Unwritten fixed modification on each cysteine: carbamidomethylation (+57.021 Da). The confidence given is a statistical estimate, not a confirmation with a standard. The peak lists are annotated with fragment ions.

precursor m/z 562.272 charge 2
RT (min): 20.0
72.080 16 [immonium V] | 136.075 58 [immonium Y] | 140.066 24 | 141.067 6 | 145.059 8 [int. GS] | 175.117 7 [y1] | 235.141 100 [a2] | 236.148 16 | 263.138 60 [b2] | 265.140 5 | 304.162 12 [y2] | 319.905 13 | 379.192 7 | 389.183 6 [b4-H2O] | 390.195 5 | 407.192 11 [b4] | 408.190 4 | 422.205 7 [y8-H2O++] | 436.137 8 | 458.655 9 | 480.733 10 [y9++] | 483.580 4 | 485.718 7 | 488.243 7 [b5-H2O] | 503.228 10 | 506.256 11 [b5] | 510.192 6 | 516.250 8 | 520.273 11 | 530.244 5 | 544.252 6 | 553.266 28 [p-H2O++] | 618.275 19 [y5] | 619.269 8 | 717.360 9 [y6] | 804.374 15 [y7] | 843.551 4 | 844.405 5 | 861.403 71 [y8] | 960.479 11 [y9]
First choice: YVGSVDAQER - 99%
Modified residues: none; Bond coverage: 7 of 9; Species: Haloferax mediterranei; Stretches of unproven order: D6-Q8

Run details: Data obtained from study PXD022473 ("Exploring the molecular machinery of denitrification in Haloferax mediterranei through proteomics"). Taxon: Haloferax mediterranei ATCC 33500. Recorded for this sample: strain: R-4 (ATCC 33500); material: membrane fraction (detergent micelles); genotype: wild type; treatment: anaerobic with 50 mM nitrate (denitrifying); time: 6 days anaerobic incubation; medium: 20% salt water with 0.5% yeast extract; extract: Triton X-100 solubilised membrane proteins; method: reversed-phase peptide LC, positive ESI QTOF, Auto MS/MS. Digestion was done with trypsin. Peptides were fragmented with CID.